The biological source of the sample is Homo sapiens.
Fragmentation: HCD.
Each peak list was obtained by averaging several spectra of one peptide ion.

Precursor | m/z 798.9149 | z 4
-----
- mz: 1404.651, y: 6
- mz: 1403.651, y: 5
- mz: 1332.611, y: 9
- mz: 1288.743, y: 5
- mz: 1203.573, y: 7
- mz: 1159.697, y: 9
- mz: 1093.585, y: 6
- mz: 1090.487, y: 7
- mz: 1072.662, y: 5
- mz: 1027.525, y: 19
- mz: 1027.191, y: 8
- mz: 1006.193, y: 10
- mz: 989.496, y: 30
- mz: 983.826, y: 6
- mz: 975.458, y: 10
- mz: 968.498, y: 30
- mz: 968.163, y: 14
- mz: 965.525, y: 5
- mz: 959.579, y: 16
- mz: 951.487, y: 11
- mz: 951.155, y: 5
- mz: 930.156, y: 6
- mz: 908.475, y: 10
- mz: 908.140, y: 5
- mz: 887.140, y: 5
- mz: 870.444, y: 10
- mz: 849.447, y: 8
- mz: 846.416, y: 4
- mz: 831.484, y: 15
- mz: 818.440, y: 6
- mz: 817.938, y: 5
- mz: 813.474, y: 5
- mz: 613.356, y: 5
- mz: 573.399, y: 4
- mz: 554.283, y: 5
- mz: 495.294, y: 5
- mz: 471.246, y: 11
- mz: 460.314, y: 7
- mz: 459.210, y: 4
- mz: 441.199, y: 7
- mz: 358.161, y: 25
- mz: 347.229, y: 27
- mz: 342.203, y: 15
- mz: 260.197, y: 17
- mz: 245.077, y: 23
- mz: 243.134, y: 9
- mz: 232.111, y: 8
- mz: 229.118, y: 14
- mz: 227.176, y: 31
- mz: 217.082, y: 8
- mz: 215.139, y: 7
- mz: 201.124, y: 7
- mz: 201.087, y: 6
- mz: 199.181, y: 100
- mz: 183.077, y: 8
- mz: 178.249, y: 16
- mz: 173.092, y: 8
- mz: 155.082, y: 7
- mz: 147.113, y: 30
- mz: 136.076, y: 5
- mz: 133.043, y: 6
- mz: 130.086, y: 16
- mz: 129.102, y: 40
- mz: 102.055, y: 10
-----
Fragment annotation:
199.181,a2
129.102,y1-18
227.176,b2
147.113,y1
989.496,y25(3+)
347.229,y3
358.161,internal LDE
245.077,internal DE
1027.525,y26(3+) iso1
260.197,y2
130.086,y1-17
959.579,y8
831.484,y7
342.203,b3
229.118,internal LD
951.487,y24(3+) iso1
471.246,b4
908.475,y23(3+) iso1
870.444,y22(3+)
102.055,imm E
1159.697,y10
243.134,internal EL
173.092,internal EA-28
183.077,internal EA-18
1027.191,y26(3+)
217.082,internal ES
201.124,internal SL
215.139,internal LT
460.314,y4
133.043,imm C(cam)
201.087,internal EA
818.440,y14(2+) iso1
813.474,y7-18
908.140,y23(3+)
817.938,y14(2+)
1072.662,y9
951.155,y24(3+)
1288.743,y11
573.399,y5
459.210,internal DELT
Candidate peptides:
1. ILDELTLC(cam)RSDLEAQM(ox)ESLKEELLSLK (prob. 99%)
PTMs: carbamidomethylation on C8 and oxidation on M16
Molecular formula: C136H234N34O49S2
Calculated mass: 3191.6305 Da
Explained intensity: 75%
Cleavages seen: 16 of 26
From protein: Keratin, type I cuticular Ha3-II (KRT33B, Q14525)
Protein positions: 165-191
Species: Homo sapiens